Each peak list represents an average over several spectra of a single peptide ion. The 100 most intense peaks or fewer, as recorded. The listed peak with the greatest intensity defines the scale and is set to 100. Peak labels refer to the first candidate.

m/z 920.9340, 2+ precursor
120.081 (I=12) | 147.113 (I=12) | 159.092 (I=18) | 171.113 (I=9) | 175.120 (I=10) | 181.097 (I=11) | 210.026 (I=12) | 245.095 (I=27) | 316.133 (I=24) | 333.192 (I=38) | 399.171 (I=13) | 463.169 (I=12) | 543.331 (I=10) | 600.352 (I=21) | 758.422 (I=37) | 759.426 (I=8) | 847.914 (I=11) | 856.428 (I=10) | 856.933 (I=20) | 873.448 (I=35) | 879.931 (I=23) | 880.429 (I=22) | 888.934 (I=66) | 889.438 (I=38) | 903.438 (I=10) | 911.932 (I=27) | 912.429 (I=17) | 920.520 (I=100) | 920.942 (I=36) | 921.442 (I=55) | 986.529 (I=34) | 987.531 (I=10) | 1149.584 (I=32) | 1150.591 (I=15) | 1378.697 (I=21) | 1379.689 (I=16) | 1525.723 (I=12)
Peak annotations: 147.11 [y1]; 159.09 [immonium W]; 181.10 [b2-CH4SO]; 245.10 [b2]; 316.13 [b3]; 333.19 [y2]; 399.17 [b4-CH4SO]; 463.17 [b4]; 543.33 [y4]; 600.35 [y5]; 758.42 [y7]; 759.43 [y7 iso1]; 856.43 [y8-NH3]; 873.45 [y8]; 888.93 [prec-CH4SO++]; 889.44 [prec-CH4SO++ iso1]; 911.93 [prec-H2O++]; 912.43 [prec-H2O++ iso1]; 920.94 [prec++]; 921.44 [prec++ iso1]; 986.53 [y9]; 987.53 [y9 iso1]; 1149.58 [y10]; 1150.59 [y10 iso1]; 1378.70 [y12]; 1379.69 [y12 iso1]; 1525.72 [y13]
First choice: M(+15.99)PAM(+15.99)TQYIDGTGPLWK, confident, 99%
Elemental formula: C82H125N19O25S2
From protein: Pyruvate/proton symporter BtsT (btsT, P39396)
Location: 309-324
Order not fixed by the main ion series: M1-P2, T5-Q6, G10-T11, P13-L14

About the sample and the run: The material is from Escherichia coli. Fragmentation used: HCD.